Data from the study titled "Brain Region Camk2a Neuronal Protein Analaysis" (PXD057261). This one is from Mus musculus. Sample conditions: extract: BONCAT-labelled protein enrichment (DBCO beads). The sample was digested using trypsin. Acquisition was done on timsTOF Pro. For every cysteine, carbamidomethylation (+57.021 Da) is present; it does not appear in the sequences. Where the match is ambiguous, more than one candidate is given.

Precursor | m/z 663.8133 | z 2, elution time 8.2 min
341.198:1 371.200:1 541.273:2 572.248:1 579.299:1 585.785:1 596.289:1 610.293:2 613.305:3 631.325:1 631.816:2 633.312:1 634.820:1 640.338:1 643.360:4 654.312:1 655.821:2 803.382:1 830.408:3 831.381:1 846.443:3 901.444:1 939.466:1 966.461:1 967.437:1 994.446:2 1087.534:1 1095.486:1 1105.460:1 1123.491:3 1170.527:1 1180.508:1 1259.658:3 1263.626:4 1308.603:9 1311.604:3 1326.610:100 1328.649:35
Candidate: RVDQNW(+31.99)YEGK (confidence 40%)
Precursor neutral mass: 1325.612 Da
What each peak is:
341.198 1 ?
371.200 1 b3
541.273 2 ?
572.248 1 ?
579.299 1 ?
585.785 1 ?
596.289 1 b5-NH3
610.293 2 ?
613.305 3 b5
631.325 1 ?
631.816 2 ?
633.312 1 ?
634.820 1 ?
640.338 1 ?
643.360 4 ?
654.312 1 ?
655.821 2 ?
803.382 1 a6
830.408 3 ?
831.381 1 b6
846.443 3 ?
901.444 1 ?
939.466 1 ?
966.461 1 ?
967.437 1 ?
994.446 2 b7
1087.534 1 ?
1095.486 1 ?
1105.460 1 b8-H2O
1123.491 3 b8
1170.527 1 y9
1180.508 1 b9
1259.658 3 ?
1263.626 4 ?
1308.603 9 ?
1311.604 3 ?
1326.610 100 precursor
1328.649 35 ?